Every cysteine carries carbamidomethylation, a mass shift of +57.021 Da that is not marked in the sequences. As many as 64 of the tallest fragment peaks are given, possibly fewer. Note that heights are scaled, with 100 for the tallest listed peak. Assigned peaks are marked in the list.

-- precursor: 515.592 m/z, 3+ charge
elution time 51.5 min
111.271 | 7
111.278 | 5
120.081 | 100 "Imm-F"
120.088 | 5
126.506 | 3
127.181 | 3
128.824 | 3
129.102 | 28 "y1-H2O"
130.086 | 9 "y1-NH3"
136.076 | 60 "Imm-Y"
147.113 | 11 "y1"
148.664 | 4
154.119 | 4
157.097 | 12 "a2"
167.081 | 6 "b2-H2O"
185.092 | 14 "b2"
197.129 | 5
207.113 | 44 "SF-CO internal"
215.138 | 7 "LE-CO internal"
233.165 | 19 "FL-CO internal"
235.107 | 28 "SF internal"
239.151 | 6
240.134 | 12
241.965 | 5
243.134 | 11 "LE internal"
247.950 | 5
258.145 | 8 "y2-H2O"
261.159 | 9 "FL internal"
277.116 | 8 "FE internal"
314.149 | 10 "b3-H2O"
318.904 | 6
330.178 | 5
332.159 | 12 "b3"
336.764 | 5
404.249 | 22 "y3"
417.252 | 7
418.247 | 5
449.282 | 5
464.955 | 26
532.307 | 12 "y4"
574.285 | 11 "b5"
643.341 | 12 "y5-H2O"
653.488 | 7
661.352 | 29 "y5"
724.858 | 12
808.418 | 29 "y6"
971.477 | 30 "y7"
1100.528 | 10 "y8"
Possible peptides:
- PSFLEYFEQKEK	confident, 99%
Modifications: none
Calculated mass: 1543.7559 Da
From protein: Serine/threonine-protein kinase 4 (STK4, Q13043)
Neutral mass: 1543.754 Da
Order not fixed by the main ion series: P1-S2, K10-E11

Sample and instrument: The sample was obtained from Homo sapiens. The peptides result from digestion with trypsin. Fragmented using HCD.